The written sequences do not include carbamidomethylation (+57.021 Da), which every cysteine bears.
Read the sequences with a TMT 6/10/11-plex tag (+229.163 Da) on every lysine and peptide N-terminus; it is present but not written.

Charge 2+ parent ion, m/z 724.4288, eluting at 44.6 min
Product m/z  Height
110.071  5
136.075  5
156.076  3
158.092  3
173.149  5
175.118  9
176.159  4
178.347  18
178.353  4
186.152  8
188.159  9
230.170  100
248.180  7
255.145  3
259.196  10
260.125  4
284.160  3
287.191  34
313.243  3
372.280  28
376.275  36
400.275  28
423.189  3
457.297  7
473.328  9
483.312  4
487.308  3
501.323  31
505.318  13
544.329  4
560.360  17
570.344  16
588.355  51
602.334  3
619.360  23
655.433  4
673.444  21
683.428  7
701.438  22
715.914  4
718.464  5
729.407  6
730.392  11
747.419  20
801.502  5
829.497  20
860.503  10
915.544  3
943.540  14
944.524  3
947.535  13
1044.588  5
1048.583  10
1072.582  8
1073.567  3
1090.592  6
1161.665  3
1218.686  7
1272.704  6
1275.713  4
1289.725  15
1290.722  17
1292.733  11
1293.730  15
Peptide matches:
1. GLTSIQNEK (confident)
Mods: only the fixed ones; Molecular formula: C57[13C]8H112N14[15N]2O20; Theoretical neutral mass: 1446.8448 Da; Precursor mass error: -1.2 ppm; Explained intensity: 74%; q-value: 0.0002; Protein match: Zinc finger FYVE domain-containing protein 16 (ZFYVE16, Q7Z3T8); Protein positions: 87-95; Taxon: Homo sapiens; Precursor neutral mass: 1446.843 Da
Annotation:
376.275 → y1
505.318 → y2
619.360 → y3
747.419 → y4
860.503 → y5
947.535 → y6
1048.583 → y7
1161.665 → y8
287.191 → b1
400.275 → b2
501.323 → b3
588.355 → b4
701.438 → b5
829.497 → b6
943.540 → b7
1072.582 → b8
487.308 → y2-18
602.334 → y3-17
729.407 → y4-18
730.392 → y4-17
483.312 → b3-18
570.344 → b4-18
683.428 → b5-18
259.196 → a1
372.280 → a2
473.328 → a3
560.360 → a4
673.444 → a5
801.502 → a6
915.544 → a7
1044.588 → a8
715.914 → precursor-17^2
230.170 → whole tag

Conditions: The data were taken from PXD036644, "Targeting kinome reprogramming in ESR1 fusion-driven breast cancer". The study covers Homo sapiens and Mus musculus. Sample conditions: material: patient-derived xenograft tumor; clinical group: ER-positive breast cancer; fraction: 04. The proteins underwent trypsin digestion. Fragmentation was carried out by HCD, with LTQ Orbitrap as the instrument.